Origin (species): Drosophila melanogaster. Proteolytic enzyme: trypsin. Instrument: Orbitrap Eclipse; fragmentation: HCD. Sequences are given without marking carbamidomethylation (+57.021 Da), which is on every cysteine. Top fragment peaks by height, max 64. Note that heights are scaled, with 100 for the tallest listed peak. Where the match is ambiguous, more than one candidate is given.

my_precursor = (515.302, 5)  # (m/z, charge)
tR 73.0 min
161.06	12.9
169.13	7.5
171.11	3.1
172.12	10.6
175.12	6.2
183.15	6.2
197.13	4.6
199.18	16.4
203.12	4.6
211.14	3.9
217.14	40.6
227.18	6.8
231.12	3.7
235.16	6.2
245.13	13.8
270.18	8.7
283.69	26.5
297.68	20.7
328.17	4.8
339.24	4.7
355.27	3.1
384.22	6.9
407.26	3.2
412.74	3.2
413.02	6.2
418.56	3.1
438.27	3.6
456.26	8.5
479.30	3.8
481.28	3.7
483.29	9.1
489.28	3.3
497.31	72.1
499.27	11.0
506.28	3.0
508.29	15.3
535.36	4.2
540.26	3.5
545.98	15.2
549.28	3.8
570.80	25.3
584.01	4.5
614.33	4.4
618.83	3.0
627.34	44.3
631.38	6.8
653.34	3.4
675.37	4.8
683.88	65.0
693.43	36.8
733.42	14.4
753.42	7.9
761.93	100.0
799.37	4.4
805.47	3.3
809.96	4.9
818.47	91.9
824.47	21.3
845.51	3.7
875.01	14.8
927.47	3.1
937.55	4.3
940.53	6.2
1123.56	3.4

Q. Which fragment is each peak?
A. 175.12 (y1 +R), 549.28 (y4 +SWT), 799.37 (y6 +SY), 927.47 (y7 +K), 570.80 (y9++ +GR), 627.34 (y10++ +I), 418.56 (y10+++), 683.88 (y11++ +L), 456.26 (y11+++), 733.42 (y12++ +V), 489.28 (y12+++), 761.93 (y13++ +G), 508.29 (y13+++), 818.47 (y14++ +L), 545.98 (y14+++), 875.01 (y15++ +I), 940.53 (y16++ +M), 805.47 (y21+++), 384.22 (b4), 497.31 (b5 +I), 297.68 (b6++ +P), 693.43 (b7 +V), 824.47 (b8 +M), 412.74 (b8++), 937.55 (b9 +I), 1123.56 (y9-NH3), 618.83 (y10-NH3++), 675.37 (y11-NH3++), 753.42 (y13-NH3++), 809.96 (y14-NH3++), 479.30 (b5-H2O), 169.13 (int PV-CO), 171.11 (int LG), 183.15 (int PI-CO), 197.13 (int PV), 199.18 (int IL-CO), 203.12 (int VM-CO), 211.14 (int PI), 217.14 (int MI-CO), 227.18 (int IL), 231.12 (int VM), 245.13 (int MI), 270.18 (int LGV), 328.17 (int PVM), 339.24 (int KPI), 407.26 (int PIPV)

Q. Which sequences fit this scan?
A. SAKPIPVMILGVLIGRKSYSWTR
Match confidence: 99%
Runners-up: none

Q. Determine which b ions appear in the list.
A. b4, b5, b6, b7, b8 and b9.

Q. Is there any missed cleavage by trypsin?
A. The count is 2, after R16 and K17.

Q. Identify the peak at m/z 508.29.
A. The ion y13+++ gives the peak at m/z 508.29; it corresponds to the last 13 residues (GVLIGRKSYSWTR), charge 3+.